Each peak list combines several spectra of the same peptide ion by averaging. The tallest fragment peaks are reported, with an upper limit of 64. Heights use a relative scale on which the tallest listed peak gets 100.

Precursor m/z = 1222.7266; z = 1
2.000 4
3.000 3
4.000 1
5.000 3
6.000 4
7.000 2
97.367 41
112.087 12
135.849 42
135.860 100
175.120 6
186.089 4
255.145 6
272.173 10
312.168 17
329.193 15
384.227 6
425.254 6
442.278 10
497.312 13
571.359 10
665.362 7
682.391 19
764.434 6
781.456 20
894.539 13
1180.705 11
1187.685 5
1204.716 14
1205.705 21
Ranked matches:
* VVGQLGQVLGPR [near certain, 99%]
Modifications: none
Chemical formula: C54H95N17O15
Matched intensity: 40%
Bonds covered: 7 of 11
Source protein: Large ribosomal subunit protein uL1 (rplA, P0A7L0)
Fragment ions:
2.000 4 none
3.000 3 none
4.000 1 none
5.000 3 none
6.000 4 none
7.000 2 none
97.367 41 none
112.087 12 Imm-R-NH3
135.849 42 none
135.860 100 none
175.120 6 y1
186.089 4 none
255.145 6 none
272.173 10 y2
312.168 17 none
329.193 15 y3
384.227 6 b4
425.254 6 none
442.278 10 y4
497.312 13 b5
571.359 10 none
665.362 7 b7-NH3
682.391 19 b7
764.434 6 b8-NH3
781.456 20 b8
894.539 13 b9
1180.705 11 none
1187.685 5 none
1204.716 14 prec-H2O
1205.705 21 prec-NH3

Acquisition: organism=Escherichia coli. Fragmentation was done with HCD.